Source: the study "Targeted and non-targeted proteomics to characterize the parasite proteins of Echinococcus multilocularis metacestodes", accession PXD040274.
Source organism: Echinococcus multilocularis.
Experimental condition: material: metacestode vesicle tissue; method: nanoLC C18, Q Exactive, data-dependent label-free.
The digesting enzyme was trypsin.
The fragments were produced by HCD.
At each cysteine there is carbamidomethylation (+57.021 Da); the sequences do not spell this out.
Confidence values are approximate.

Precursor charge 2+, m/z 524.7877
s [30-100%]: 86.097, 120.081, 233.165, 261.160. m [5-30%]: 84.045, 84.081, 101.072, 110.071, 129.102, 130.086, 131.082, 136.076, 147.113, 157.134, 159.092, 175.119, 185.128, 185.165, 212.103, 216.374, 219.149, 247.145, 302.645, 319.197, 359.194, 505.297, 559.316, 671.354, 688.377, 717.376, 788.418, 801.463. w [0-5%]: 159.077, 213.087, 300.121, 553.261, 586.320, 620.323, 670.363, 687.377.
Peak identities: 147.113 = y1, 319.197 = y3, 505.297 = y5, 620.323 = y6, 717.376 = y7, 359.194 = y7(2+), 788.418 = y8, 261.160 = b2, 129.102 = y1-18, 130.086 = y1-17, 233.165 = a2, 213.087 = internal PD, 300.121 = internal PDS, 84.081 = imm. K-17, 86.097 = imm. L/I, 120.081 = imm. F
Hits: {"IFAPDSVTAK": "near certain, 99%"}
Modifications: none; Elemental formula: C48H77N11O15; Theoretical neutral mass: 1047.5601 Da; Error: +0.7 ppm; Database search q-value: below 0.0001; Protein: 60S ribosomal protein L18a (A0A068Y5B4); Position in protein: 32-41; Organism: Echinococcus multilocularis; Neutral mass: 1047.561 Da; Order not shown by the fragments: I1-F2, S6-V7, T8-A9